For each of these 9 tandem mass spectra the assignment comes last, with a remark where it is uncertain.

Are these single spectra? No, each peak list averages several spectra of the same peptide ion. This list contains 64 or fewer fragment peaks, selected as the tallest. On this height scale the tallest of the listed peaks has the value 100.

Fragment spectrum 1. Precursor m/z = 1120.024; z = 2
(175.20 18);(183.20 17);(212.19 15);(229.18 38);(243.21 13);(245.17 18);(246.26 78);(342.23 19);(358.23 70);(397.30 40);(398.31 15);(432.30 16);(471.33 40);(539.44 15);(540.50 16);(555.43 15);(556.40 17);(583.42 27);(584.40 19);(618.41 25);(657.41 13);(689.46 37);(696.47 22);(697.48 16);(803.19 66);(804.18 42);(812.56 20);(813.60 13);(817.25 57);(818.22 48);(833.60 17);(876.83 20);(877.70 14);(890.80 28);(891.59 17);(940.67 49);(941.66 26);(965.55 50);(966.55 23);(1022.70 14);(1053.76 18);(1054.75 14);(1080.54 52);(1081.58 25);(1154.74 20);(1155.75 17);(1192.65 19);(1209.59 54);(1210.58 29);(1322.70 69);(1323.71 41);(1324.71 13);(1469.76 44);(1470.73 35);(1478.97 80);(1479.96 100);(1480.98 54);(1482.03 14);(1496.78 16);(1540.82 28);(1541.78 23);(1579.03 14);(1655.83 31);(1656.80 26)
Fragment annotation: y1 +R = 175.20; y2 +A = 246.26; y4 +AD = 432.30; y6 +GE = 618.41; y7 +A = 689.46; y9 +FE = 965.55; y10 +D = 1080.54; y11 +E = 1209.59; y12 +L = 1322.70; y13 +F = 1469.76; y14 +A = 1540.82; y15 +D = 1655.83; b2 +LD = 229.18; b3 +E = 358.23; b4 +L = 471.33; b5 +L = 584.40; y11-NH3 = 1192.65; b2-NH3 = 212.19; a5 = 556.40; y9 isotope = 966.55; y10 isotope = 1081.58; y11 isotope = 1210.58; y12 isotope = 1323.71; y13 isotope = 1470.73; y14 isotope = 1541.78; y15 isotope = 1656.80
Best match: LDELLDAFLEDFEAGEADAR [very high, 99%]
Molecular formula: C98H147N23O37; Explained intensity: 47%

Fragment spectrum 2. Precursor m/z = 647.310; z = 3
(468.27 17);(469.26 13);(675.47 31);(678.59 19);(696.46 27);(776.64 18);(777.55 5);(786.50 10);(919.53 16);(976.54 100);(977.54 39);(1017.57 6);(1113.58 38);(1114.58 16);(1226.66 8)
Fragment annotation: y5 = 675.47; y7 +ED = 919.53; y8 +G = 976.54; y9 +H = 1113.58; y10 +L = 1226.66; y11++ +E = 678.59; y13-H2O++ = 776.64; b4-H2O = 468.27; b6-H2O = 696.46; y8 isotope = 977.54; y9 isotope = 1114.58
Best match: QEIDVELHGEDQSWVR [high, 90%]
Molecular formula: C83H126N24O30; Explained intensity: 91%

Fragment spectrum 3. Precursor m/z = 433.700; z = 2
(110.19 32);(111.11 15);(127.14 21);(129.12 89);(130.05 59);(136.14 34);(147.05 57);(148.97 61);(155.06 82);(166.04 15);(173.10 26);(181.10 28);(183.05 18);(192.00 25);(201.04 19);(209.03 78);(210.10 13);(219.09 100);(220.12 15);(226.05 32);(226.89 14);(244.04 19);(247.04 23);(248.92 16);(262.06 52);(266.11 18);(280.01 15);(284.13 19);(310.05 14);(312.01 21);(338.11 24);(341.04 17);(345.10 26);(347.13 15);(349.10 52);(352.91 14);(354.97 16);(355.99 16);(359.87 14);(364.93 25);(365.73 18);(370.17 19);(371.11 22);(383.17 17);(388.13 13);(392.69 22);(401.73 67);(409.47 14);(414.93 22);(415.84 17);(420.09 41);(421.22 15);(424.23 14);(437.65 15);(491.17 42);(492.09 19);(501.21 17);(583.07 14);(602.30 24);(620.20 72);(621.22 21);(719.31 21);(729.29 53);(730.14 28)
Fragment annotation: y1 +K = 147.05; y2 +D = 262.06; y3 +S = 349.10; y4 +A = 420.09; y5 +A = 491.17; y6 +E = 620.20; y7 +V = 719.31; b2 +M(+15.99)V = 247.04; y1-H2O = 129.12; y2-H2O = 244.04; a2 = 219.09; y4 isotope = 421.22; y5 isotope = 492.09; y6 isotope = 621.22
Best match: M(+15.99)VEAASDK [very high, 99%]
Molecular formula: C34H59N9O15S; Explained intensity: 33%

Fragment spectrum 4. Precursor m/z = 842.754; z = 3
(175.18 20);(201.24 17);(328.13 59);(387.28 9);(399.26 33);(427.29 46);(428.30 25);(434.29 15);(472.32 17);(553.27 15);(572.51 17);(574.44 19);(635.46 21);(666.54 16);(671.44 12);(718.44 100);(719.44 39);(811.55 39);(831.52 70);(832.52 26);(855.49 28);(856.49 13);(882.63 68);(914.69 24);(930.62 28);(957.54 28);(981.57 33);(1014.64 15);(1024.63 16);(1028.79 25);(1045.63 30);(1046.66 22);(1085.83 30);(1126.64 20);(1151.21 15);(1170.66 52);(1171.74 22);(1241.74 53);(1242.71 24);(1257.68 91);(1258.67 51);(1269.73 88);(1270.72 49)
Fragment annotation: y6 = 574.44; y8 +GS = 718.44; y9 +I = 831.52; y10 +V = 930.62; y11 +D = 1045.63; y13 +PD = 1257.68; y18++ = 914.69; y21++ +DQV = 1085.83; b4 = 472.32; b7 +QVR = 855.49; b10 +PAF = 1170.66; b11 +V = 1269.73; b11++ = 635.46; a6 = 671.44; a11 = 1241.74; y8 isotope = 719.44; y9 isotope = 832.52; b7 isotope = 856.49; y11 isotope = 1046.66; b10 isotope = 1171.74; y13 isotope = 1258.67; b11 isotope = 1270.72
Best match: NLEDQVRPAFVPDDVIGSAGSPDK [high, 90%]
Molecular formula: C109H172N30O39; Explained intensity: 61%

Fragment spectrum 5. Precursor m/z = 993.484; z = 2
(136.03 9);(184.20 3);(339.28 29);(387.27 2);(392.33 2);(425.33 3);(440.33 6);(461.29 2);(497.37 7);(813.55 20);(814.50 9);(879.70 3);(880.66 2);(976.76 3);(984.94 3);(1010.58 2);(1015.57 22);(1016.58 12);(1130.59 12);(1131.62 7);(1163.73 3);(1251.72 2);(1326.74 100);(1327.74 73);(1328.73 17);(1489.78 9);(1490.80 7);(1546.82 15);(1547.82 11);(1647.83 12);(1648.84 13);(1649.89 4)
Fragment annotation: y7 = 813.55; y9 +SD = 1015.57; y10 +D = 1130.59; y12 +PV = 1326.74; y13 +Y = 1489.78; y14 +G = 1546.82; y15 +T = 1647.83; b3 +PLQ = 339.28; b4 +T = 440.33; b5 +G = 497.37; y3-NH3 = 392.33; y16-H2O++ = 879.70; imm. Y = 136.03; y7 isotope = 814.50; y9 isotope = 1016.58; y10 isotope = 1131.62; y12 isotope = 1327.74; y13 isotope = 1490.80; y14 isotope = 1547.82; y15 isotope = 1648.84
Best match: PLQTGYPVDSDASFVFSR [high, 90%]
Molecular formula: C90H132N22O29; Explained intensity: 89%

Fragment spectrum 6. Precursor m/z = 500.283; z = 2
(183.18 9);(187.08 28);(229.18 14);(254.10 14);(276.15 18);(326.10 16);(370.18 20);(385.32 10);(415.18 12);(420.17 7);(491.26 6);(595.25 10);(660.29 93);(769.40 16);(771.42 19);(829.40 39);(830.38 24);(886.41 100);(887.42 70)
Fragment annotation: y9 = 829.40; y9++ = 415.18; y10 +G = 886.41; y5-H2O++ = 229.18; p-H2O++ = 491.26; y9 isotope = 830.38; y10 isotope = 887.42
Best match: LGGIALAGDGR [low, 60%]

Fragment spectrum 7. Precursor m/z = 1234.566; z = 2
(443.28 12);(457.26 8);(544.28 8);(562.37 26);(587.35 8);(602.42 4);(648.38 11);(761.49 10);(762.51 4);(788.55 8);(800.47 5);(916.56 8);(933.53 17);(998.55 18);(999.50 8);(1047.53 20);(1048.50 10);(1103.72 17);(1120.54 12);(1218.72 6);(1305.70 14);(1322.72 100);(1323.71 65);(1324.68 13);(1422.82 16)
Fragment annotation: y6 = 562.37; y9 +YC(+57.02)I = 998.55; y12 +PNL = 1322.72; b10 = 1047.53; y6-H2O = 544.28; y12-NH3 = 1305.70; b5-H2O = 587.35; a6 = 648.38; y9 isotope = 999.50; b10 isotope = 1048.50; y12 isotope = 1323.71
Best match: MQVMDATGNVVPNLYC(+57.02)IGDAN(+0.98)GK [low, 60%]

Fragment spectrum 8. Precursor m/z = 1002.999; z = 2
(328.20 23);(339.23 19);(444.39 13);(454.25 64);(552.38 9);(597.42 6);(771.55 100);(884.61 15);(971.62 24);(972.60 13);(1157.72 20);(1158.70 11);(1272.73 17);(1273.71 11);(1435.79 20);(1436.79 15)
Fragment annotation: y4 = 444.39; y7 +PDD = 771.55; y8 +I = 884.61; y9 +S = 971.62; y10 +W = 1157.72; y11 +D = 1272.73; y12 +Y = 1435.79; b3-NH3 = 339.23; b4-NH3 = 454.25; b5-H2O = 552.38; a3 = 328.20; y9 isotope = 972.60; y10 isotope = 1158.70; y11 isotope = 1273.71; y12 isotope = 1436.79
Best match: QNLDVYDWSIPDDLLAK [high, 90%]
Molecular formula: C91H137N21O30; Explained intensity: 98%

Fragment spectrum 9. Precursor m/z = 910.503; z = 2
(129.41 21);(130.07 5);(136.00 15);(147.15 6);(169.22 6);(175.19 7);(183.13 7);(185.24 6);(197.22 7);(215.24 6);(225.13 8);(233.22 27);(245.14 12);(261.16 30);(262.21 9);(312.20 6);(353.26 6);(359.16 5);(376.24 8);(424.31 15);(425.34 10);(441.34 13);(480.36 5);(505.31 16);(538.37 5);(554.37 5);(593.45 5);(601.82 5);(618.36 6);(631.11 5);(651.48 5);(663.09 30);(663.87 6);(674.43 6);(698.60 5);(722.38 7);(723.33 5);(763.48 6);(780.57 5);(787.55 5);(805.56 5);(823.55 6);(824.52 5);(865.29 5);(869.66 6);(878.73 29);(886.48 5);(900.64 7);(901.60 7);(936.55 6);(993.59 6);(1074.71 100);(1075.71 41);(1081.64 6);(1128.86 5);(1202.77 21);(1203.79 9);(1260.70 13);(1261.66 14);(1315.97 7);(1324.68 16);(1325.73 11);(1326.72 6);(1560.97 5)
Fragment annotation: y1 +R = 175.19; y4 +SFA = 480.36; y5 +L = 593.45; y7 +LV = 805.56; y10 +PTA = 1074.71; y11 +K = 1202.77; y12 +L = 1315.97; y14++ +DE = 780.57; b2 +M(+15.99)I = 261.16; b3 +D = 376.24; b4 +E = 505.31; b5 +L = 618.36; b15++ = 823.55; y6-H2O = 674.43; y7-H2O = 787.55; b3-NH3 = 359.16; a2 = 233.22; p-H2O++ = 901.60; y10 isotope = 1075.71; y11 isotope = 1203.79
Best match: M(+15.99)IDELKPTALVLSFAR [very high, 99%]
Molecular formula: C82H138N20O24S; Explained intensity: 45%

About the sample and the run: Taxonomy: Zea mays. Method used for fragmentation: HCD. Low-resolution MS/MS; allow 0.5 m/z on fragment masses.